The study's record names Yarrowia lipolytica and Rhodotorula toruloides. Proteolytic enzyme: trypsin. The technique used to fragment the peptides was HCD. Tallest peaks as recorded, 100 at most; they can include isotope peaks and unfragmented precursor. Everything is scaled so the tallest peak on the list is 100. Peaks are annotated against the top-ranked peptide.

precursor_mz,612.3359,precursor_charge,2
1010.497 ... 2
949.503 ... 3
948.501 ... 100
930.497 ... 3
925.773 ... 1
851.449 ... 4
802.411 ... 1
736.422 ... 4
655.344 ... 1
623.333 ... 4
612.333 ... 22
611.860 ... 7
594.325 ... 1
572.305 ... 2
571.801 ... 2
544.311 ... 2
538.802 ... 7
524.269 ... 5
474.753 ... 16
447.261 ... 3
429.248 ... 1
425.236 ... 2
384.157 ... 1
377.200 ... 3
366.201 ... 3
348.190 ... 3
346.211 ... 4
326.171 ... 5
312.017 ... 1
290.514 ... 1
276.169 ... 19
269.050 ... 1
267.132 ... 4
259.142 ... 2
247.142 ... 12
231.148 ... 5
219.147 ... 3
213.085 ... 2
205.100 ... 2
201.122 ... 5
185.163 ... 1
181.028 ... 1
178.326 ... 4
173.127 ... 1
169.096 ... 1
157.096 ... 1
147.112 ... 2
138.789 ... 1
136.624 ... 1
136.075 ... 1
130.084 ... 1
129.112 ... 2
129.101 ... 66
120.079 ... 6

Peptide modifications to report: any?
No, none.

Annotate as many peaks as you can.
147.11 [y1 +K] | 377.20 [y3 +TE] | 524.27 [y4 +F] | 623.33 [y5 +V] | 736.42 [y6 +I] | 851.45 [y7 +D] | 474.75 [y8 2+ +P] | 538.80 [y9 2+ +K] | 276.17 [b2 +FK] | 948.50 [b8] | 129.10 [y1-H2O] | 130.08 [y1-NH3] | 259.14 [b2-NH3] | 930.50 [b8-H2O] | 612.33 [parent 2+] | 213.09 [int PD] | 219.15 [int VF-CO] | 247.14 [int VF] | 326.17 [int PDI] | 348.19 [int VFT] | 425.24 [int PDIV] | 572.31 [int PDIVF] | 120.08 [immonium F] | 949.50 [b8 13C]

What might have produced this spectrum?
- FKPDIVFTEK, 0.99

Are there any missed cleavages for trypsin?
Missed cleavages: none.

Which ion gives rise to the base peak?
Identity of m/z 948.501: b8 - the first 8 residues (FKPDIVFT), charge 1+.